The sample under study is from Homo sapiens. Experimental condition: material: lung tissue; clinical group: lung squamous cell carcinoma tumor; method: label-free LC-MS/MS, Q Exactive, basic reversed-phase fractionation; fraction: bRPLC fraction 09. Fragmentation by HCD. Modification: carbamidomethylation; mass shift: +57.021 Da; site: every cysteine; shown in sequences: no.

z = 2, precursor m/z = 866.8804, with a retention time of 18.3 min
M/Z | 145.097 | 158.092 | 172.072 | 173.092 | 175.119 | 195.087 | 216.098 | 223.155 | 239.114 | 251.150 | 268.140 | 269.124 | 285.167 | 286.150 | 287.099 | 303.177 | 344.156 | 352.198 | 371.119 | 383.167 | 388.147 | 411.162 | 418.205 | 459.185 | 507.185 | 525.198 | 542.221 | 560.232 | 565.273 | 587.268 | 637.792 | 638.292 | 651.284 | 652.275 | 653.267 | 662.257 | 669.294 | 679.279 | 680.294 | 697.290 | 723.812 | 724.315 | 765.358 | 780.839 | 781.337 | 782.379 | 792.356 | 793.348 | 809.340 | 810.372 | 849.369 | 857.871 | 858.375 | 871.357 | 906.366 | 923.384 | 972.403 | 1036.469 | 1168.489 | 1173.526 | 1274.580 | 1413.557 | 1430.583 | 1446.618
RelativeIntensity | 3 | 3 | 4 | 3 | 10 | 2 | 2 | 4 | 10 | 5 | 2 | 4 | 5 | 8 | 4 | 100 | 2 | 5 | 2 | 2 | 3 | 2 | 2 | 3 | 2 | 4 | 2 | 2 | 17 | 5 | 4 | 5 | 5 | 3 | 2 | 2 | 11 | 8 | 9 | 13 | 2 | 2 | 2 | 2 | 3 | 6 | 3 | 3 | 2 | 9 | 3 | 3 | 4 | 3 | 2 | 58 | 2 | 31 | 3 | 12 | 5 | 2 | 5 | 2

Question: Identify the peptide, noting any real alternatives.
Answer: ATNGDTHLGGEDFDQR [0.99]

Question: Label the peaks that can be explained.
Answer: {"a2+": 145.097, "y1-NH3+": 158.092, "int. NG": 172.072, "b2+": 173.092, "y1+": 175.119, "int. TN": 216.098, "int. HL-CO": 223.155, "int. TH": 239.114, "int. HL": 251.150, "b3-H2O+": 269.124, "y2-H2O+": 285.167, "y2-NH3+": 286.150, "int. NGD": 287.099, "y2+": 303.177, "b4+": 344.156, "int. THL": 352.198, "int. TNGD": 388.147, "int. GDTH": 411.162, "y3+": 418.205, "b5+": 459.185, "b6-H2O+": 542.221, "b6+": 560.232, "y4+": 565.273, "y10++": 587.268, "y11++": 637.792, "y11++ 13C": 638.292, "a7+": 669.294, "b7-H2O+": 679.279, "y5+": 680.294, "b7+": 697.290, "y13++": 723.812, "y13++ 13C": 724.315, "y14++": 780.839, "y14++ 13C": 781.337, "a8+": 782.379, "b8-H2O+": 792.356, "b8-NH3+": 793.348, "y6+": 809.340, "b8+": 810.372, "parent-H2O++": 857.871, "parent-NH3++": 858.375, "y8-NH3+": 906.366, "y8+": 923.384, "y9+": 1036.469, "b12+": 1168.489, "y10+": 1173.526, "y11+": 1274.580, "b14-NH3+": 1413.557, "b14+": 1430.583, "y13+": 1446.618}

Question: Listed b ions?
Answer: b2, b4, b5, b6, b7, b8, b12 and b14.

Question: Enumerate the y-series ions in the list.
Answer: y1, y2, y3, y4, y5, y6, y8, y9, y10, y11, y13 and y14.